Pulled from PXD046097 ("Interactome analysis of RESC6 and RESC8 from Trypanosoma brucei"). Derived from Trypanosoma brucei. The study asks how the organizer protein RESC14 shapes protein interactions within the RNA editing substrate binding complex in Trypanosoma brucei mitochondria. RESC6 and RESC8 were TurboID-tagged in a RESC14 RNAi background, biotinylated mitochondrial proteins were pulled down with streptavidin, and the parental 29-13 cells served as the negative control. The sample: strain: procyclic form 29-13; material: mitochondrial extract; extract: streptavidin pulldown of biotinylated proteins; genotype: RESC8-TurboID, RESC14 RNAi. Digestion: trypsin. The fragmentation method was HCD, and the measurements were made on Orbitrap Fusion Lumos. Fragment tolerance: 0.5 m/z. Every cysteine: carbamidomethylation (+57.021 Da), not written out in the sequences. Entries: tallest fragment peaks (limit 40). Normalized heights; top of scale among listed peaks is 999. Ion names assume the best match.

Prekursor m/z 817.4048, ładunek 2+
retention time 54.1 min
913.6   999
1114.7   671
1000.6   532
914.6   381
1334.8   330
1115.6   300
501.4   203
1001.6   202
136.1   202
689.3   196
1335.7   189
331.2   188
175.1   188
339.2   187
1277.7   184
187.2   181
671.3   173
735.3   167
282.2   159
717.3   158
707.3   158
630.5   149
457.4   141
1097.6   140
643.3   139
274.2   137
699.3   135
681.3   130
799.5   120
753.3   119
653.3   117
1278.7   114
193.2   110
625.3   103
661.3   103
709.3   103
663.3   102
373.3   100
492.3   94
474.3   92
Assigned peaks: 175.1 (y1); 274.2 (y2); 373.3 (y3); 501.4 (y4); 630.5 (y5); 913.6 (y7); 457.4 (y7^2); 1000.6 (y8); 1114.7 (y9); 1277.7 (y10); 1334.8 (y11); 753.3 (y13^2); 187.2 (b2); 799.5 (y6-NH3); 1097.6 (y9-NH3); 282.2 (b3-H2O); 339.2 (b4-H2O); 492.3 (a5); 136.1 (immonium Y); 914.6 (y7 iso1); 1001.6 (y8 iso1); 1115.6 (y9 iso1); 1278.7 (y10 iso1); 1335.7 (y11 iso1)
Putative peptide: EGLGYNSPWEQVVR
Posterior probability: 0.99
Other candidates: none
Modifications: none; Calculated mass: 1632.7896 Da; Bond coverage: 12 of 13; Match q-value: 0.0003; From protein: Uncharacterized protein (Tb10.70.3150, Q38BI7); Species: Trypanosoma brucei; Order not shown by the fragments: P8-W9